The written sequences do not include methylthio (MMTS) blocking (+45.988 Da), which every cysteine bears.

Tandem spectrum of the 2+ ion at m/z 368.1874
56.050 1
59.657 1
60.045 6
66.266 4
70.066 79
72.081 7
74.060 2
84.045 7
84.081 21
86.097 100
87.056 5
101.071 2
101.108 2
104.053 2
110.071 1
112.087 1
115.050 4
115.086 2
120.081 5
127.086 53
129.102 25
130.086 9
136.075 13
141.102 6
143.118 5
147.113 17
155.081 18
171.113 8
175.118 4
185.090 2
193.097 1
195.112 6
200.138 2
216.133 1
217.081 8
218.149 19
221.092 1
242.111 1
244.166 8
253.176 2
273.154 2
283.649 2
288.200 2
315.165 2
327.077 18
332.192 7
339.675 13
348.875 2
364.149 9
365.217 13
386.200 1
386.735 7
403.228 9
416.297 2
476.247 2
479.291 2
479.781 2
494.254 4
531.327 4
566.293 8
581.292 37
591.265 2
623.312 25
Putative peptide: GPSEFAK, 0.99
Mods: none
Molecular formula: C33H50N8O11
Precursor mass error: +0.5 ppm
Cleavages seen: 6 of 6
Source protein: Pyruvate carboxylase 2 (PYC2, P32327)
Residues whose order the peaks leave open: none
Annotation:
56.050 1 none
59.657 1 none
60.045 6 imm(S)
66.266 4 none
70.066 79 imm(P)
72.081 7 none
74.060 2 none
84.045 7 imm(E-H2O)
84.081 21 imm(K-NH3)
86.097 100 none
87.056 5 none
101.071 2 none
101.108 2 imm(K)
104.053 2 none
110.071 1 none
112.087 1 none
115.050 4 none
115.086 2 none
120.081 5 imm(F)
127.086 53 a2
129.102 25 y1-H2O
130.086 9 y1-NH3
136.075 13 none
141.102 6 none
143.118 5 none
147.113 17 y1
155.081 18 b2
171.113 8 none
175.118 4 none
185.090 2 PS internal
193.097 1 none
195.112 6 none
200.138 2 y2-H2O
216.133 1 none
217.081 8 SE internal
218.149 19 y2
221.092 1 none
242.111 1 b3
244.166 8 none
253.176 2 none
273.154 2 none
283.649 2 none
288.200 2 none
315.165 2 none
327.077 18 none
332.192 7 none
339.675 13 y6++
348.875 2 none
364.149 9 SEF internal
365.217 13 y3
386.200 1 none
386.735 7 none
403.228 9 none
416.297 2 none
476.247 2 y4-H2O
479.291 2 none
479.781 2 none
494.254 4 none
531.327 4 none
566.293 8 none
581.292 37 y5
591.265 2 none
623.312 25 none
Probably co-isolated: LGYANAK (2+), giving 171.113 [b2], 332.192 [y3], 403.228 [y4], 566.293 [y5], 623.312 [y6]

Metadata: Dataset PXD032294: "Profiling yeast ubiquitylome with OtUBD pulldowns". The sample was prepared from Saccharomyces cerevisiae. Sample details: material: whole cell lysate, affinity pulldown eluate; medium: YPD; time: mid-exponential phase. For digestion, trypsin was used. Instrument | Q Exactive.